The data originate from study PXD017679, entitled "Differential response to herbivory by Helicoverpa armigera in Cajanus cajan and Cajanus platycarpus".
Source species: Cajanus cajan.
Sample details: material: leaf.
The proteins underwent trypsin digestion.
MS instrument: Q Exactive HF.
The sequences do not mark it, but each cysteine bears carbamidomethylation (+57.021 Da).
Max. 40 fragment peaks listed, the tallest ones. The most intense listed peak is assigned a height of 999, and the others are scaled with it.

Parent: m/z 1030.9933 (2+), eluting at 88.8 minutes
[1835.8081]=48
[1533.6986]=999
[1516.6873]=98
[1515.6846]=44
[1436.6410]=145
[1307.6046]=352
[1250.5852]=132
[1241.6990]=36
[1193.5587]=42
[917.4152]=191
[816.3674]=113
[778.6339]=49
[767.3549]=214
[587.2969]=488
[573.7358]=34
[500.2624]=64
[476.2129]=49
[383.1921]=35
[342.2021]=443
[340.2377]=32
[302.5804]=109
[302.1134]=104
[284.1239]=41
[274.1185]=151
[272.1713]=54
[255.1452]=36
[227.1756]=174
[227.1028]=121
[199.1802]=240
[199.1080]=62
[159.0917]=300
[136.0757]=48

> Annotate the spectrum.
272.17: y2+ +PR | 500.26: y4+ +PM | 587.30: y5+ +S | 816.37: y7+ +ND | 917.42: y8+ +T | 1193.56: y10+ +YL | 1250.59: y11+ +G | 1307.60: y12+ +G | 1436.64: y13+ +E | 1533.70: y14+ +P | 767.35: y14++ | 227.18: b2+ +LI | 342.20: b3+ +D | 255.15: y2-NH3+ | 1515.68: y14-H2O+ | 199.18: a2+ | 199.11: PE-CO internal | 227.10: PE internal | 274.12: DW-CO internal | 284.12: PEG internal | 302.11: DW internal | 136.08: imm(Y) | 159.09: imm(W)

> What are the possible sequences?
* LIDWPEGGYLTNDSPMPR | 99%

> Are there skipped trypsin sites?
None present.

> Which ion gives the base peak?
That's y14+ at m/z 1533.6986, in other words the last 14 residues (PEGGYLTNDSPMPR), charge 1+.

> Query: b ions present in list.
b2 and b3.